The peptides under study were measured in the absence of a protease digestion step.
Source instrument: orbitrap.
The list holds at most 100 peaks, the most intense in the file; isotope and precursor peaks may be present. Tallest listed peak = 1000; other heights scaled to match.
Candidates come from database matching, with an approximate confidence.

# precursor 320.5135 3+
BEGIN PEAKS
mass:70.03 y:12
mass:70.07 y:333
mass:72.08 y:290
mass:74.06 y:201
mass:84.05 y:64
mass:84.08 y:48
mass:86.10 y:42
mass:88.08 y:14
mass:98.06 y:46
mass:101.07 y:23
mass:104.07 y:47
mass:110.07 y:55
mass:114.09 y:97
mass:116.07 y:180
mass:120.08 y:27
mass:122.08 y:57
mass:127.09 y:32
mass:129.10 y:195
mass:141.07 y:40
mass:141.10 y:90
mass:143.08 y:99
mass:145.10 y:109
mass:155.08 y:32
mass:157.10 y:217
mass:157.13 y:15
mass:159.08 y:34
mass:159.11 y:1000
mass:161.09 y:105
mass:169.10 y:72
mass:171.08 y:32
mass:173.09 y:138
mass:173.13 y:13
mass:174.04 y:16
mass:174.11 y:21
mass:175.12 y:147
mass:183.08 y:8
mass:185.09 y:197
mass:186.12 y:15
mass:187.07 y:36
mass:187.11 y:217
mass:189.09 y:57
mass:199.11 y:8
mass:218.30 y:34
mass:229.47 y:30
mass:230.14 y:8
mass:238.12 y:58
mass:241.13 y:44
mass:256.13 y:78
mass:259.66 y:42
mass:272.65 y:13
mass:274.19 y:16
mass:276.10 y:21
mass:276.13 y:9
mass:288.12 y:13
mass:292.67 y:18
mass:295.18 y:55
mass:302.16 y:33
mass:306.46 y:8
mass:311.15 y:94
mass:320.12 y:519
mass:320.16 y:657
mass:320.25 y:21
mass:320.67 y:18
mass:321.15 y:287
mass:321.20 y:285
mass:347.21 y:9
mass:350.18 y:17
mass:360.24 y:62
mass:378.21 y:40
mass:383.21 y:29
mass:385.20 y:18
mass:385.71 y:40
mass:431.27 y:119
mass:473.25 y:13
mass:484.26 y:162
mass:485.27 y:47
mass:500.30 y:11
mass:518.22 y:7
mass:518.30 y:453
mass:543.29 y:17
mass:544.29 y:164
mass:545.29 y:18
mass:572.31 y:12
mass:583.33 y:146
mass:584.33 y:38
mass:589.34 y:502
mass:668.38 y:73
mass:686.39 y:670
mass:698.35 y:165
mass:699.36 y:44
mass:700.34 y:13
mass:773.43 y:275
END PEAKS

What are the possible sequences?
SVSPASAGKR 99%

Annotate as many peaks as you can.
70.07 = P immonium | 72.08 = V immonium | 84.08 = K-17 immonium | 141.07 = internal AS-18 | 157.10 = internal SP-28 | 159.08 = internal AS | 159.11 = a2 | 169.10 = b2-18 | 175.12 = y1 | 185.09 = internal SP | 186.12 = internal GK | 187.11 = b2 | 229.47 = y7^3+ | 256.13 = b3-18 | 259.66 = y5^2+ | 295.18 = y6^2+ | 360.24 = y3 | 378.21 = y8-18^2+ | 431.27 = y4 | 500.30 = y5-18 | 518.30 = y5 | 572.31 = y6-17 | 589.34 = y6 | 668.38 = y7-18 | 686.39 = y7 | 773.43 = y8